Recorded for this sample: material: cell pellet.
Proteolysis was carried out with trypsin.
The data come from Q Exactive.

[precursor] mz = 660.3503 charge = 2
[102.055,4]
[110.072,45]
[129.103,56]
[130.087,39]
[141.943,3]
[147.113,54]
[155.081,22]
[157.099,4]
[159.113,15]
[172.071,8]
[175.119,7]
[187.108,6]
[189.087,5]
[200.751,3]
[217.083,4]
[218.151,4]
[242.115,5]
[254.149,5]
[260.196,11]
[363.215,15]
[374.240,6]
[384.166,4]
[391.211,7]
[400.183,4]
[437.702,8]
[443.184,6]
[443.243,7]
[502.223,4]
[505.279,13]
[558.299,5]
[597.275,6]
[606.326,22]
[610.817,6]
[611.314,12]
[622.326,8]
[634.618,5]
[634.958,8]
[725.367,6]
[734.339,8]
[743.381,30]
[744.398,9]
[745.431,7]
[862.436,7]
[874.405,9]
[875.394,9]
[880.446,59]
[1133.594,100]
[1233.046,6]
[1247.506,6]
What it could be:
  VSPGVHHTMGGIK (confidence 99%)
Elemental formula: C57H94N18O16S
Error: +3.4 ppm
Share of listed intensity explained: 75%
Backbone bonds with an ion: 9 of 12
Precursor neutral mass: 1318.686 Da
Matched peaks: 110.072 imm. H | 129.103 y1-H2O | 130.087 y1-NH3 | 147.113 y1 | 155.081 int(PG) | 157.099 int(GV) | 159.113 a2 | 187.108 b2 | 242.115 int(SPG) | 254.149 int(PGV) | 260.196 y2 | 374.240 y4 | 391.211 int(PGVH) | 505.279 y5 | 558.299 y11-H2O++ | 606.326 y6 | 610.817 y12++ | 725.367 y7-H2O | 743.381 y7 | 862.436 y8-H2O | 880.446 y8 | 1133.594 y11